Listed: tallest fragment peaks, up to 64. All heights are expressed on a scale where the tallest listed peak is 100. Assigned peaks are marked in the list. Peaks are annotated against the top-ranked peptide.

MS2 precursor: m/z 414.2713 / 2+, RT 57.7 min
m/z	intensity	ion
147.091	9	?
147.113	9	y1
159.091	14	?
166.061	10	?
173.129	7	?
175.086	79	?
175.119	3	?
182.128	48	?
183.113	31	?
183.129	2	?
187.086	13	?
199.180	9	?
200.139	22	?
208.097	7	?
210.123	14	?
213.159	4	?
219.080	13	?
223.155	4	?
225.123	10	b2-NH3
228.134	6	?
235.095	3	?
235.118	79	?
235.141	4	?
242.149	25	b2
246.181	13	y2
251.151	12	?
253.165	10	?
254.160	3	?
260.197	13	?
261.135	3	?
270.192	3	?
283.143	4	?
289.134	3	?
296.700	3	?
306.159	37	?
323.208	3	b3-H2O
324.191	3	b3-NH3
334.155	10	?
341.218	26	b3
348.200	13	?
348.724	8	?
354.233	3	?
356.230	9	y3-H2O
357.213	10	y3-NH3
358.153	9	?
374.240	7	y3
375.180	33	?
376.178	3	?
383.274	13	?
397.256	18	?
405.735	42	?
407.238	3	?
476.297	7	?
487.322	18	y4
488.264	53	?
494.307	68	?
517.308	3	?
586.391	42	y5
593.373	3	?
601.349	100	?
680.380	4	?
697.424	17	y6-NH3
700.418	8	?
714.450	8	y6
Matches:
- LQVLQVK | very high
Monoisotopic mass: 826.5276 Da
Protein match: AFG2 AAA ATPase homolog A (Afg2a, A0A8I6A2A6)
Position in protein: 188-194
Organism: Rattus norvegicus
Precursor neutral mass: 826.528 Da

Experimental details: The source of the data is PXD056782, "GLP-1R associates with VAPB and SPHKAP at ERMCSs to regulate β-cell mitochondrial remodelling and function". The biological source of the sample is Rattus norvegicus. Experimental condition: material: beta cell line (insulinoma cells); extract: anti-FLAG co-immunoprecipitate, on-bead tryptic digest. The sample was digested using trypsin. The mass spectrometer used was Q Exactive, with HCD as the fragmentation method.